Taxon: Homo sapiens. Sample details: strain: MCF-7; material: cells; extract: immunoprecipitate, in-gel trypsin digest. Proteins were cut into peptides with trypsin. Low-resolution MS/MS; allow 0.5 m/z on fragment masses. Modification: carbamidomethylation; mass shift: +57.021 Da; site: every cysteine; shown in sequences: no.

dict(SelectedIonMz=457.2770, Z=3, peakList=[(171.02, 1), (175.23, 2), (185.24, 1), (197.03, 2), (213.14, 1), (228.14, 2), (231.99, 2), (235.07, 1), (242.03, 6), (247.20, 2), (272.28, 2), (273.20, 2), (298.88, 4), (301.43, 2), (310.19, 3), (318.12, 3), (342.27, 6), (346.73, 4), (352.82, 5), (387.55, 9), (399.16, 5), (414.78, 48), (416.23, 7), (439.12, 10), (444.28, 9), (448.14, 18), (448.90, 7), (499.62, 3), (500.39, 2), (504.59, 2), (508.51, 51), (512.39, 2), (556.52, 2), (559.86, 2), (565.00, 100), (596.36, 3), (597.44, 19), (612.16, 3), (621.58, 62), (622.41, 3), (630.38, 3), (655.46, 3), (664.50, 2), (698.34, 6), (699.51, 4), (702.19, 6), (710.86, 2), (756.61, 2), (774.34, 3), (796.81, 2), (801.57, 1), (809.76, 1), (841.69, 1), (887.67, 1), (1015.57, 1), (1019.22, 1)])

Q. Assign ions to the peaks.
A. {"y3 +LKR": 416.23, "y7": 774.34, "y7^2": 387.55, "y8^2 +L": 444.28, "y9 +Q": 1015.57, "y9^2": 508.51, "y10^2 +I": 565.00, "y11^2 +I": 621.58, "y11^3": 414.78, "b3 +GAI": 242.03, "b6 +IQL": 596.36, "b6^2": 298.88, "y3-NH3": 399.16}

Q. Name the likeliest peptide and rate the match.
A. GAIIQLATGELKR (99%)

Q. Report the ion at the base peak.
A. Assignment for m/z 565.00: y10^2, i.e. the last 10 residues (IQLATGELKR), charge 2+.

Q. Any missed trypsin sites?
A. 1 left uncut: after K12.

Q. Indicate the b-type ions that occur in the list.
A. b3 and b6.

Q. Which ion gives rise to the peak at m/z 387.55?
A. The peak at m/z 387.55 is assigned to y7^2, which represents the last 7 residues (ATGELKR), charge 2+.